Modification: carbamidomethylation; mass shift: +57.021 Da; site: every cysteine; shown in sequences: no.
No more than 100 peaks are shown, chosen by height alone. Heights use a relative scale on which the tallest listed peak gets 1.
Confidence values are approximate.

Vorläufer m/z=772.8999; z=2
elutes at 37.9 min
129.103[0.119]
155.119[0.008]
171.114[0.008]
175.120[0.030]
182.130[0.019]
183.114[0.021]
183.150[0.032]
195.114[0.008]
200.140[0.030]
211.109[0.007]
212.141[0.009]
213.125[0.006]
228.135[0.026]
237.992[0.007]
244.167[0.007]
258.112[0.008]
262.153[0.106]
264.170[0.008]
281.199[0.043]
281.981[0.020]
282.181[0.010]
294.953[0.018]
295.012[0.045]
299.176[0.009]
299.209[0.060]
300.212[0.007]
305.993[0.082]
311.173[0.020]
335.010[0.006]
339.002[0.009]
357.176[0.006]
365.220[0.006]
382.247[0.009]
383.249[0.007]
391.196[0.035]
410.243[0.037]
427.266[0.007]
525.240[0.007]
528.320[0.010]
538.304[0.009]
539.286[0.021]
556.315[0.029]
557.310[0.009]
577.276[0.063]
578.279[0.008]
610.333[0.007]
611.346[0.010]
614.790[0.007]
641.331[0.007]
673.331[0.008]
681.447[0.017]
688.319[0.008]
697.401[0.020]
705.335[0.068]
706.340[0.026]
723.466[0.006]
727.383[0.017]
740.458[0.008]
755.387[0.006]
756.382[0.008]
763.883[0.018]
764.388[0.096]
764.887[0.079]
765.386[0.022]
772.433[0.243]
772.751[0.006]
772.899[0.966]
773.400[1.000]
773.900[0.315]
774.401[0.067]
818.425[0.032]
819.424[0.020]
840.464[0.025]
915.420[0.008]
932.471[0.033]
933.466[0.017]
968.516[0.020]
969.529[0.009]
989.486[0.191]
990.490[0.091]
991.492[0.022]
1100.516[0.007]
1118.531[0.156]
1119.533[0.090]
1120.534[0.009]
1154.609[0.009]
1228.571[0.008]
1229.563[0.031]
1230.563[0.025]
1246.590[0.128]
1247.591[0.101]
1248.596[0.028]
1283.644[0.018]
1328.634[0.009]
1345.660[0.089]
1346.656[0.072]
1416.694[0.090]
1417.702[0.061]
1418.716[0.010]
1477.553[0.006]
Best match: KAVQEGNIQWESR [near certain, 99%]
Theoretical neutral mass: 1543.7743 Da; Mass error: +7.1 ppm; Intensity explained: 85%; Bonds covered: 12 of 12; Protein match: F-box only protein 42 (FBXO42, Q6P3S6); Position in protein: 95-107
Assignments: 175.120 y1+ | 262.153 y2+ | 391.196 y3+ | 577.276 y4+ | 705.335 y5+ | 818.425 y6+ | 932.471 y7+ | 989.486 y8+ | 1118.531 y9+ | 1246.590 y10+ | 1345.660 y11+ | 673.331 y11++ | 1416.694 y12+ | 200.140 b2+ | 299.209 b3+ | 427.266 b4+ | 556.315 b5+ | 727.383 b7+ | 840.464 b8+ | 968.516 b9+ | 1154.609 b10+ | 1283.644 b11+ | 1100.516 y9-H2O+ | 1228.571 y10-H2O+ | 1229.563 y10-NH3+ | 614.790 y10-H2O++ | 1328.634 y11-NH3+ | 182.130 b2-H2O+ | 183.114 b2-NH3+ | 281.199 b3-H2O+ | 282.181 b3-NH3+ | 410.243 b4-NH3+ | 538.304 b5-H2O+ | 539.286 b5-NH3+ | 528.320 a5+ | 764.388 p-NH3++ | 772.899 p++ | 171.114 int(AV) | 228.135 int(VQ) | 258.112 int(QE) | 357.176 int(VQE) | 300.212 b3+ M+1 | 578.279 y4+ M+1 | 706.340 y5+ M+1 | 764.887 p-NH3++ M+1 | 765.386 p-NH3++ M+2 | 773.400 p++ M+1 | 773.900 p++ M+2 | 774.401 p++ M+3 | 819.424 y6+ M+1 | 933.466 y7+ M+1 | 990.490 y8+ M+1 | 991.492 y8+ M+2 | 1119.533 y9+ M+1 | 1120.534 y9+ M+2 | 1230.563 y10-NH3+ M+1 | 1247.591 y10+ M+1 | 1248.596 y10+ M+2 | 1346.656 y11+ M+1 | 1417.702 y12+ M+1 | 1418.716 y12+ M+2

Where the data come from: This one is from Homo sapiens. Dissociation method: HCD.